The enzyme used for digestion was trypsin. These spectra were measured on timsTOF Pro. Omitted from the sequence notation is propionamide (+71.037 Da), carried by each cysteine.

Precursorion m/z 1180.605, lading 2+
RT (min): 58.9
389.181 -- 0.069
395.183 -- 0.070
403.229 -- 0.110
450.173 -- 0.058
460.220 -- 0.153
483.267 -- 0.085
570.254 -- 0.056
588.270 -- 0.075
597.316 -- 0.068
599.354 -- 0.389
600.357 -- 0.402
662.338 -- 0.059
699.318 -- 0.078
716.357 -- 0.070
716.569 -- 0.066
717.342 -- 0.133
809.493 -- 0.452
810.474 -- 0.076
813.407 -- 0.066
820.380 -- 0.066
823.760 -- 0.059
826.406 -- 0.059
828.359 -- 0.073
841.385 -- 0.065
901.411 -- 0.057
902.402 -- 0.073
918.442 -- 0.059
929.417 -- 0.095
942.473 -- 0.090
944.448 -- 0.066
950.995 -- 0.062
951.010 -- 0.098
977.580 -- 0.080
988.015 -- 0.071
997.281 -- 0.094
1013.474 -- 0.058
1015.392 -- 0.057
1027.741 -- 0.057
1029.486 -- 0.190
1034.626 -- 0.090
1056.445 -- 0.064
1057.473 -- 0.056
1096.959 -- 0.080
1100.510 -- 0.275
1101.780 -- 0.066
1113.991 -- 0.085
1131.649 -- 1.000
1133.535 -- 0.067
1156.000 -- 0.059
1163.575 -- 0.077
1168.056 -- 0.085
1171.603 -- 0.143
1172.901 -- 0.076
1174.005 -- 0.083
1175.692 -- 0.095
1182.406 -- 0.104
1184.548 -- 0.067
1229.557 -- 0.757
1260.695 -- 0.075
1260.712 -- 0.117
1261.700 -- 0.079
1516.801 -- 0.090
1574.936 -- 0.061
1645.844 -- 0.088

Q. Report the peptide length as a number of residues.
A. 23 residues in total.

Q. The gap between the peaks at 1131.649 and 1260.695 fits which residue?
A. The separation is 129.046, consistent with glutamate (E) at residue mass 129.043.

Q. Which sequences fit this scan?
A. TCIAQQQGGAAEPGPAPIPVEVR
Est. probability: 0.99

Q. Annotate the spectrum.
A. 389.181 (b3), 403.229 (y3), 460.220 (b4), 588.270 (b5), 599.354 (y5), 699.318 (b6-NH3), 809.493 (y7), 901.411 (b8), 942.473 (y19-NH3(2+)), 950.995 (y19(2+)), 977.580 (y9), 1029.486 (b10), 1100.510 (b11), 1131.649 (y11), 1171.603 (precursor-H2O(2+)), 1229.557 (b12), 1260.695 (y12), 1261.700 (y12 isotope), 1516.801 (y16)

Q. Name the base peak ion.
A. The peak at m/z 1131.649 is y11: the last 11 residues (PGPAPIPVEVR), charge 1+.